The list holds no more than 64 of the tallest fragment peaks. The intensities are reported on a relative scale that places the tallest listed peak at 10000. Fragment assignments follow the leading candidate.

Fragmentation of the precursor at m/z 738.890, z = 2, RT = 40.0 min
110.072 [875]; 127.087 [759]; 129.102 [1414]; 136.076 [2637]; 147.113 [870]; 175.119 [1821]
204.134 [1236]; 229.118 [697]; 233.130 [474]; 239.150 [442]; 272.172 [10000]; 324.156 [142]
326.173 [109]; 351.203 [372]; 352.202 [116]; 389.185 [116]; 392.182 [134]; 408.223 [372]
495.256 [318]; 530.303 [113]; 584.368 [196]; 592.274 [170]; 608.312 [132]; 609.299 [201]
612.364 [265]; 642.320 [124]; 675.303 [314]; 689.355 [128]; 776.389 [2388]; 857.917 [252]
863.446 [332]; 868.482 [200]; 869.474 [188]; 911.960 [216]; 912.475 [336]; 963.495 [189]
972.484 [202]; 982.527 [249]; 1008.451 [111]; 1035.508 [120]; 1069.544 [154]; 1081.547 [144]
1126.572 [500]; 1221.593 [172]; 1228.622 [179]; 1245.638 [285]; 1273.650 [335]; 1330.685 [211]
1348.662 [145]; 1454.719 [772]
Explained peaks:
- 129.102: y1-H2O
- 204.134: y2
- 147.113: y1
- 1126.572: b10
- 239.150: b2-NH3
- 351.203: y3
- 408.223: y4
- 1273.650: b11
- 495.256: y5
- 612.364: b5
- 982.527: b8
- 1330.685: b12
- 609.299: y6
- 868.482: b7
- 584.368: a5
- 1221.593: y11
- 592.274: y6-NH3
- 1069.544: b9
- 689.355: y12++
- 1035.508: y10
Top hit: VRWGIQQNSGFGK (99%)
Chemical formula: C66H101N21O18
Calculated monoisotopic mass: 1475.7633 Da
Intensity explained: 25%
Organism: Mus musculus
Observed mass: 1475.765 Da
Order not fixed by the main ion series: G4-I5

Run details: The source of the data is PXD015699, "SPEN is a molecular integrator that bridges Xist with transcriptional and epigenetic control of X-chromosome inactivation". organism=Mus musculus. For digestion, trypsin was used. Tandem mass spectra were obtained on Q Exactive HF-X by means of HCD fragmentation.